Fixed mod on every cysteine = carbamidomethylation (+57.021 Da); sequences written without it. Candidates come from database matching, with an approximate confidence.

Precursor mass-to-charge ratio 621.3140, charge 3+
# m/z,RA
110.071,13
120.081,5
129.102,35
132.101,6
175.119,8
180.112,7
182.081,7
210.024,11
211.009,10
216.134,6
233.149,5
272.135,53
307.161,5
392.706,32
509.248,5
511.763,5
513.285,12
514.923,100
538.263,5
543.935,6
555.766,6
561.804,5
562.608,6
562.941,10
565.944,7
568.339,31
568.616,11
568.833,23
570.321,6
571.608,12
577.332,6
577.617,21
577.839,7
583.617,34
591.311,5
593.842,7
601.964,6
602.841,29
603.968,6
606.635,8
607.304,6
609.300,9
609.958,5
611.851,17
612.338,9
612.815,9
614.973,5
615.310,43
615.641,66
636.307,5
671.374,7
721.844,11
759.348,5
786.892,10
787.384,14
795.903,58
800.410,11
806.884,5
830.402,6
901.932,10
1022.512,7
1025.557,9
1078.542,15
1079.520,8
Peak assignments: y1+ at 132.101, y2+ at 233.149, b2+ at 272.135, b6++ at 392.706, b9-NH3++ at 561.804, b9++ at 570.321, parent-H2O+++ at 615.310, parent-NH3+++ at 615.641, y14-H2O++ at 786.892, y14-NH3++ at 787.384, y14++ at 795.903, b14-NH3++ at 806.884
Rank 1: RN(deam)QIRDARKACGDSTL
Reliability: 90%
Intensity explained: 33%
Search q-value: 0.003
Protein: Guanine nucleotide-binding protein G(I)/G(S)/G(T) subunit beta-2 (GNB2, P62879)
Position in protein: 15-30
Organism: Homo sapiens
Neutral mass: 1860.920 Da
Order not shown by the fragments: R1-N2, Q3-D6, A7-K9, A10-S14

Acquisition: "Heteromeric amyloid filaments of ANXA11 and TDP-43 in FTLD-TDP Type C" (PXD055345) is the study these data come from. Sampled organism(s): Homo sapiens. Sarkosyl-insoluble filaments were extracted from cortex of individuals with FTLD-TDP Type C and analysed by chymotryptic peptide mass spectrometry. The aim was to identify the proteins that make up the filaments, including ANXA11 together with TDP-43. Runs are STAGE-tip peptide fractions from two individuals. Sample details: material: prefrontal cortex, sarkosyl-insoluble filament extract; clinical group: FTLD-TDP type C; extract: sarkosyl-insoluble, chymotrypsin digest; fraction: 2. The digest was prepared with chymotrypsin. Spectra were acquired by HCD fragmentation; the instrument was Q Exactive Plus.